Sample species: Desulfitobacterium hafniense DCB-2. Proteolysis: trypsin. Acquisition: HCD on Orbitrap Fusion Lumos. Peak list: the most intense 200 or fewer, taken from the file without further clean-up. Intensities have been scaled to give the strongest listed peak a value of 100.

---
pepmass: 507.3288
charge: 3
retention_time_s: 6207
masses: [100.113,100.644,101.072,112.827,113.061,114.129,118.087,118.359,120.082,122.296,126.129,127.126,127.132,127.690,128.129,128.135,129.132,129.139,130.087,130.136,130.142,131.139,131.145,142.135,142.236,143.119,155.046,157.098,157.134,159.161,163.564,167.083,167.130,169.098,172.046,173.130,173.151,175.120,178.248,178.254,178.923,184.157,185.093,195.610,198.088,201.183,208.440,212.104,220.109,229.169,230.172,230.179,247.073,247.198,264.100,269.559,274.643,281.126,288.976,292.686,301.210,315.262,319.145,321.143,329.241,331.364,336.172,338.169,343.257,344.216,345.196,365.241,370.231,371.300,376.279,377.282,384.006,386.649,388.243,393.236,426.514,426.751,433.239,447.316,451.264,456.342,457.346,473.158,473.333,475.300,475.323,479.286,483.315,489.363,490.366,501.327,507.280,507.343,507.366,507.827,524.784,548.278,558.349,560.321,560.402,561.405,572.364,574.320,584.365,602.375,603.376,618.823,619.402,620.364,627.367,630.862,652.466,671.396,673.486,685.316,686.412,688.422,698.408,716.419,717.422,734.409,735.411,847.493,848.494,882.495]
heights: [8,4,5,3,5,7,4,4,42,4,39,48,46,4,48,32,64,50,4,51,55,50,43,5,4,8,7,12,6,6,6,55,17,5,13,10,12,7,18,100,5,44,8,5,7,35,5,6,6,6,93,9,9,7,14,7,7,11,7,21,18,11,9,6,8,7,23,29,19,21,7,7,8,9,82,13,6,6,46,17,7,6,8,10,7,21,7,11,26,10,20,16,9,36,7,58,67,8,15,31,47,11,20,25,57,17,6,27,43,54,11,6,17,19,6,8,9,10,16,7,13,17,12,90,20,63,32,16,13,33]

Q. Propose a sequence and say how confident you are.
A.
#1 [TMT6plex]-YNINIIAIK[TMT6plex] (confidence 99%)

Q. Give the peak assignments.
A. y1 at 376.279, y2 at 489.363, y3 at 560.402, y4 at 673.486, b1 at 393.236, b3 at 620.364, b4 at 734.409, b5 at 847.493, a1 at 365.241, a2 at 479.286, p-H2O+++ at 501.327, tag ion at 230.172, tag reporter at 126.129, tag reporter at 127.126, tag reporter at 127.132, tag reporter at 128.129, tag reporter at 128.135, tag reporter at 129.132, tag reporter at 129.139, tag reporter at 130.136, tag reporter at 130.142, tag reporter at 131.139, tag reporter at 131.145, y1 13C at 377.282, y2 13C at 490.366, y3 13C at 561.405, b4 13C at 735.411, b5 13C at 848.494

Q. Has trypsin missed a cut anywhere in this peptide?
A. It has none.

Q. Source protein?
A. TrkA-N domain protein (Dhaf_1585, B8FPB0), residues 171 to 179.

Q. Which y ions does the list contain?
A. y1, y2, y3 and y4.

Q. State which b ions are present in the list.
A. b1, b3, b4 and b5.